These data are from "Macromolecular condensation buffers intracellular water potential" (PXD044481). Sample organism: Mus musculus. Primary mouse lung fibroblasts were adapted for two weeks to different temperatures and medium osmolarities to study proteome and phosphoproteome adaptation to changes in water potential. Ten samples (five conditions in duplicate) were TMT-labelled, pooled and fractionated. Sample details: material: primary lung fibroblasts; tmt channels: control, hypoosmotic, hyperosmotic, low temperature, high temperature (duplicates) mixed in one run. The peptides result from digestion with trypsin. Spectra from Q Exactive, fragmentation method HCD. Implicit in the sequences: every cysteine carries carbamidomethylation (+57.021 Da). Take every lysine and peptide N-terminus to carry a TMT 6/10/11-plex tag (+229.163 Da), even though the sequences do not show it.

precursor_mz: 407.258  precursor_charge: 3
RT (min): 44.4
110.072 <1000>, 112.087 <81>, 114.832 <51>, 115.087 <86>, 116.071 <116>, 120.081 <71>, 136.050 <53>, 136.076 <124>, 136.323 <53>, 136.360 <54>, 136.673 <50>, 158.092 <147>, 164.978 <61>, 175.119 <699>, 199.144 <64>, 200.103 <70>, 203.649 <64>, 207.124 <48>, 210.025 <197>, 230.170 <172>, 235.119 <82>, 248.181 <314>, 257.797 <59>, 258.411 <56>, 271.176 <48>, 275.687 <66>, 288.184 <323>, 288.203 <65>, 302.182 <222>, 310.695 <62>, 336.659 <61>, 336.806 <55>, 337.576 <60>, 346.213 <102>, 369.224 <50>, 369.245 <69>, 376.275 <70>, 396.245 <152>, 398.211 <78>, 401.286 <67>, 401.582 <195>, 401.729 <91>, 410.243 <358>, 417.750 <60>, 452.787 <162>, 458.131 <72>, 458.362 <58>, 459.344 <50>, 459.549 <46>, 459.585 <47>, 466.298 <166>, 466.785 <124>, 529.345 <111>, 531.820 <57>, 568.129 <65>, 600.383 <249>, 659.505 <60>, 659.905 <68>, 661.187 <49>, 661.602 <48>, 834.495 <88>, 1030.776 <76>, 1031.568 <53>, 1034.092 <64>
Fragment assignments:
imm(H)	110.072
y1	175.119
b5(2+)	410.243
y5	600.383
b3-17(2+)	302.182
parent-17(3+)	401.582
tag ion	230.170
b2-17	466.298
y1-17	158.092
b6(2+)	466.785
y4	529.345
b4(2+)	346.213
b5-17(2+)	401.729
y7	834.495
int(PH)	235.119
imm(R-17)	112.087
int(AQ)	200.103
y3	401.286
y2	288.203
b3(2+)	310.695
y7(2+)	417.750
y6(2+)	369.224
int(PH-28)	207.124
y2-17	271.176
Peptide candidates:
1. RPHAQLLR - 0.99
Elemental formula: C51[13C]4H95N18[15N]O12; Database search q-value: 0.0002; Source protein: Protein ADM2 (Adm2, Q7TNK8); Position in protein: 102-109; Species: Mus musculus; Precursor neutral mass: 1218.752 Da